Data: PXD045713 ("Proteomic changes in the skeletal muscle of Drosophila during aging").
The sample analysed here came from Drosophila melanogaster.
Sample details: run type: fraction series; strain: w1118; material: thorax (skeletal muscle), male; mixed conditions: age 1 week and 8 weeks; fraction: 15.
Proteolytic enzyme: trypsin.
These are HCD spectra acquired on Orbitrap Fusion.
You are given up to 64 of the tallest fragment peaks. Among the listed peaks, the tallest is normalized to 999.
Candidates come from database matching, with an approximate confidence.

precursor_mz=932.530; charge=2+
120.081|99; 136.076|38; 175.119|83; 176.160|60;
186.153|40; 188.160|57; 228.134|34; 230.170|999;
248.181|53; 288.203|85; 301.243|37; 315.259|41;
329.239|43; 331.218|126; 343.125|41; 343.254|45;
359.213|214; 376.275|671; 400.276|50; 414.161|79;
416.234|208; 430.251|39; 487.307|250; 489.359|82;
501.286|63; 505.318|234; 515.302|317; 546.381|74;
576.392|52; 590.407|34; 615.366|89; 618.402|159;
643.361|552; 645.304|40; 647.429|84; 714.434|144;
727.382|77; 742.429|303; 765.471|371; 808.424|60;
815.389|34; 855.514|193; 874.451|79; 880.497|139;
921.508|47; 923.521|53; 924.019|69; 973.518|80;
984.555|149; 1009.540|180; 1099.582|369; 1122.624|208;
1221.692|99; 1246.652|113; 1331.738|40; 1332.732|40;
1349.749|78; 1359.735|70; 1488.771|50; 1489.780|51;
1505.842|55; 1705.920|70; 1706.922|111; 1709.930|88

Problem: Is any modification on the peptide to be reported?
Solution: Yes. Modification list: a TMT 6/10/11-plex tag on the N-terminus and a TMT 6/10/11-plex tag on K12.

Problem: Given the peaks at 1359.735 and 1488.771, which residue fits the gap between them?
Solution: gap=129.036; residue=glutamate (E); residue mass=129.043

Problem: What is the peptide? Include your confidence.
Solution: [TMT6plex]-EGVQVLEDFLEK[TMT6plex]
Match probability: 0.99
Not ruled out: none

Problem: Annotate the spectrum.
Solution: 230.170 is tag ion | 376.275 is y1+ | 643.361 is b4+ | 765.471 is y4+ | 1099.582 is b8+ | 515.302 is b3+ | 742.429 is b5+ | 487.307 is a3+ | 505.318 is y2+ | 359.213 is b1+ | 416.234 is b2+ | 1122.624 is y7+ | 855.514 is b6+ | 1009.540 is y6+ | 618.402 is y3+ | 984.555 is b7+ | 714.434 is a5+ | 880.497 is y5+ | 331.218 is a1+ | 1246.652 is b9+ | 120.081 is immonium F | 1221.692 is y8+ | 615.366 is a4+ | 1349.749 is y9+ | 1359.735 is b10+ | 924.019 is p-NH3++ | 1505.842 is y11+ | 923.521 is p-H2O++ | 1489.780 is b11+ 13C | 1488.771 is b11+ | 1332.732 is y9-NH3+ | 1331.738 is y9-H2O+ | 228.134 is internal VQ

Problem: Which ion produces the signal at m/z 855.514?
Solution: m/z 855.514, ion b6+, the first 6 residues (EGVQVL), charge 1+.

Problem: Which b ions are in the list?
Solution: b1, b2, b3, b4, b5, b6, b7, b8, b9, b10 and b11.